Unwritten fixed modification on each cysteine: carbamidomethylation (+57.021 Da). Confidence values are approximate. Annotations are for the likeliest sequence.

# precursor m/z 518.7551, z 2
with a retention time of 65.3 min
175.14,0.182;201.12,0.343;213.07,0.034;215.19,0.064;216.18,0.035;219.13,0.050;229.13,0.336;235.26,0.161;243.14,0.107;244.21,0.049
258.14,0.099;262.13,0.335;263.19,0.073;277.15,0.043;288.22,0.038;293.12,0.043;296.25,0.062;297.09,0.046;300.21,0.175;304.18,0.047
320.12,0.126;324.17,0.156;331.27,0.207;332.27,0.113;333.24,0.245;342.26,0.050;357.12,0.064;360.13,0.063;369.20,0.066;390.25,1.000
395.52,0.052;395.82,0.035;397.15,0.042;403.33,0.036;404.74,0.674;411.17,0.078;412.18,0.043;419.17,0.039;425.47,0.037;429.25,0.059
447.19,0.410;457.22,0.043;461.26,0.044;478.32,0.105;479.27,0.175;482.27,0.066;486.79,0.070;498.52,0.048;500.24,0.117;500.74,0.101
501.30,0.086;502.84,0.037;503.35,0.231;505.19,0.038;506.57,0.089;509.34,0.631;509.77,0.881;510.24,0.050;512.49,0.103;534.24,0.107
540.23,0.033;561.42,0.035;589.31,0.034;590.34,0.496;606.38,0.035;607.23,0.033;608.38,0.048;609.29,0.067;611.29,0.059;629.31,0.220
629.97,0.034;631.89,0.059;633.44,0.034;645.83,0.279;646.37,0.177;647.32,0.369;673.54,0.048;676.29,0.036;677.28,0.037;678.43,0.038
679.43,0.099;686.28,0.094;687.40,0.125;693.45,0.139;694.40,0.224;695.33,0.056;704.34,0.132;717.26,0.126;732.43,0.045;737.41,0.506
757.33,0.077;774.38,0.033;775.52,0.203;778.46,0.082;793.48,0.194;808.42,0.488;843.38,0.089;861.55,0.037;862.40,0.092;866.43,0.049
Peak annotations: y1 = 175.14, a2 = 201.12, b2 = 229.13, y2 = 262.13, b3 = 300.21, y3 = 333.24, y4 = 390.25, y8^2 = 404.74, a4 = 419.17, b4-H2O = 429.25, b4 = 447.19, y5 = 503.35, precursor-H2O^2 = 509.77, b5 = 534.24, y6 = 590.34, b6-H2O = 629.31, b6 = 647.32, b7-H2O = 686.28, b7 = 704.34, y7 = 737.41, b8-H2O = 757.33, b8 = 775.52, y8 = 808.42, b9 = 862.40
Ranking:
#1 DLAM(ox)SLGASR - near certain, 99%
Molecular formula: C41H73N13O16S; Precursor error: -6.0 ppm; Backbone bonds with an ion: 8 of 9; Taxon: Prymnesium parvum

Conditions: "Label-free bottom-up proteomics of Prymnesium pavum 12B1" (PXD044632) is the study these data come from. Organism of origin: Prymnesium parvum. Sample conditions: strain: 12B1; material: lyophilized cell pellet; extract: tryptic peptides (urea/SDS lysate). Digestion of the proteins employed trypsin. Data were collected with CID fragmentation on Orbitrap Fusion. Fragments were measured at unit resolution, so match them within 0.5 m/z.